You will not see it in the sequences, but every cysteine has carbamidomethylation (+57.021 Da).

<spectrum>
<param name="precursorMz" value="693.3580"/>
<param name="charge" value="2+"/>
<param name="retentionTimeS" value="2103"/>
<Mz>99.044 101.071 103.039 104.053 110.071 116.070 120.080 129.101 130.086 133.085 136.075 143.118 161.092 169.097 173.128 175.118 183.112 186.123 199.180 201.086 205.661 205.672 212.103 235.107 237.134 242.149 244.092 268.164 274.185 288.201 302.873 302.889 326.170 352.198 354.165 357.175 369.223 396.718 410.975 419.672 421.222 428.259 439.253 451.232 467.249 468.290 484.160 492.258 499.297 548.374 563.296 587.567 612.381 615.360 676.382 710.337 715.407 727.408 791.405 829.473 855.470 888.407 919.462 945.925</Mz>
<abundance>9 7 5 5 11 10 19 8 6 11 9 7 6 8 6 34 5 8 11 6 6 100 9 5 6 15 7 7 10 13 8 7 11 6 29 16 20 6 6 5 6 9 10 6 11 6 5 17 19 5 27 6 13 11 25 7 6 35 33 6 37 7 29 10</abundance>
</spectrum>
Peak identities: 175.118 (y1 +R) | 274.185 (y2 +V) | 421.222 (y3 +M(+15.99)) | 492.258 (y4 +A) | 563.296 (y5 +A) | 676.382 (y6 +L) | 791.405 (y7 +D) | 919.462 (y8 +Q) | 354.165 (b3 +(-17.03)-QEI) | 467.249 (b4 +I) | 710.337 (b6 +QD) | 428.259 (y4-CH4SO) | 499.297 (y5-CH4SO) | 612.381 (y6-CH4SO) | 727.408 (y7-CH4SO) | 855.470 (y8-CH4SO) | 451.232 (y8-H2O^2) | 326.170 (a3) | 439.253 (a4) | 357.175 (int. IQD) | 101.071 (Q immonium) | 104.053 (M immonium)
Peptide: (-17.03)-QEIIQDLAAM(+15.99)VR
Reliability: 99%
Modifications: cyclisation to pyroglutamate on the N-terminus and oxidation on M10
Formula: C59H100N16O20S
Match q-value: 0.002
Protein: Protein argonaute-2 (Ago2, Q8CJG0)
Neutral mass: 1384.701 Da

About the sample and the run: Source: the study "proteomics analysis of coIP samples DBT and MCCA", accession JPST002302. The sample derives from Mus musculus. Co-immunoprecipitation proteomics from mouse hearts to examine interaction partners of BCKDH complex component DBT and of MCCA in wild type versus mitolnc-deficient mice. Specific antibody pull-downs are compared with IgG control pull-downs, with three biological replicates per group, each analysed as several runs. Sample conditions: genotype: wild type; treatment: IgG control pull-down. Proteins were digested with trypsin. Fragment spectra were generated by HCD and measured on Q Exactive.